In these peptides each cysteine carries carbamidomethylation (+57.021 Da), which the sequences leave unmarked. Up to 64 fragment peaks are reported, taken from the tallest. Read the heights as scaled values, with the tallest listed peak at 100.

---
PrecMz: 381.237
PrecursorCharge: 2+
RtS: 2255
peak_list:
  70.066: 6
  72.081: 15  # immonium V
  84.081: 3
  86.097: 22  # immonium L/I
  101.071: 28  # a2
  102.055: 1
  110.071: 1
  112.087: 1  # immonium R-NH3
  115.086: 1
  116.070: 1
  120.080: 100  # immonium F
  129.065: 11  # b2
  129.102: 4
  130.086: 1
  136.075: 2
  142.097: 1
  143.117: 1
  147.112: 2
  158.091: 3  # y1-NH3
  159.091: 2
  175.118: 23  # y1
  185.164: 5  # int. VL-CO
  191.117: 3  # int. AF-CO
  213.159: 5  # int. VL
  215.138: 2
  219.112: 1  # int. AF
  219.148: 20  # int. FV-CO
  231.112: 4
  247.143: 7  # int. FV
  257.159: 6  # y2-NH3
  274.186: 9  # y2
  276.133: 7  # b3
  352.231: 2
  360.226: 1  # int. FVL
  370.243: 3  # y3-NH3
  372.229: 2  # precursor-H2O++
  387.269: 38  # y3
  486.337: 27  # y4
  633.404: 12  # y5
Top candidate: GAFVLVR
Posterior probability: 99%
Intensity explained: 91%
Bond coverage: 5 of 6
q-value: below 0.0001
Observed mass: 760.459 Da

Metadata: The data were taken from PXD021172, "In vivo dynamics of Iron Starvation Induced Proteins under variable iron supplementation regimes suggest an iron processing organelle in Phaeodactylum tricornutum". Taxonomy: Phaeodactylum tricornutum. Cells grown in Mf medium, then 3 days iron-deficient ± 1 µM Ga(III)-DFCH; sonication with digitonin, acetone precipitation, trypsin digestion, ZipTip desalting; nanoLC C18 50 cm, 2 h gradient, Q Exactive Plus, HCD Top20 DDA. The proteins were cleaved with trypsin. The mass spectrometer used for acquisition was Q Exactive Plus.